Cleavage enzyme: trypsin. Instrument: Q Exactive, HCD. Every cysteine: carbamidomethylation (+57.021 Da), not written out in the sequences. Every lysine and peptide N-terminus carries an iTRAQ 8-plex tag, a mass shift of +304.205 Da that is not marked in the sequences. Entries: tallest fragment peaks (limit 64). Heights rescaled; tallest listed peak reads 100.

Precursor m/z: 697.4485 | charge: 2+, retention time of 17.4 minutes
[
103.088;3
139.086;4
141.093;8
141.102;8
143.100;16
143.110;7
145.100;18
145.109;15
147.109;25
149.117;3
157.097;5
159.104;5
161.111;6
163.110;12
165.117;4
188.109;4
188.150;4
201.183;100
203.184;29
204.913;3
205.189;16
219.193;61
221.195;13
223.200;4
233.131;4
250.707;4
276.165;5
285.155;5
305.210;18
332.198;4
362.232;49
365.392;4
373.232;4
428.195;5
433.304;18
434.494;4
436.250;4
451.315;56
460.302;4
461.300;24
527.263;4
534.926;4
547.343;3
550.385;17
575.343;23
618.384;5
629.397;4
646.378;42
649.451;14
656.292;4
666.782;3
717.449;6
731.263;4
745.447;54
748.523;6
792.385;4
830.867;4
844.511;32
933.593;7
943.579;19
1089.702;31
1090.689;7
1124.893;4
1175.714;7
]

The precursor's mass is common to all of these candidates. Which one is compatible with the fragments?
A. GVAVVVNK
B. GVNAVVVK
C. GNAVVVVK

GVNAVVVK, choice B.

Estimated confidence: confident, 99%
Ions assigned:
285.155  internal VNA
305.210  cleaved tag
362.232  b1
433.304  a2
451.315  y1
461.300  b2
547.343  a3
550.385  y2
575.343  b3
618.384  a4
646.378  b4
649.451  y3
717.449  a5
745.447  b5
748.523  y4
844.511  b6
933.593  y6
943.579  b7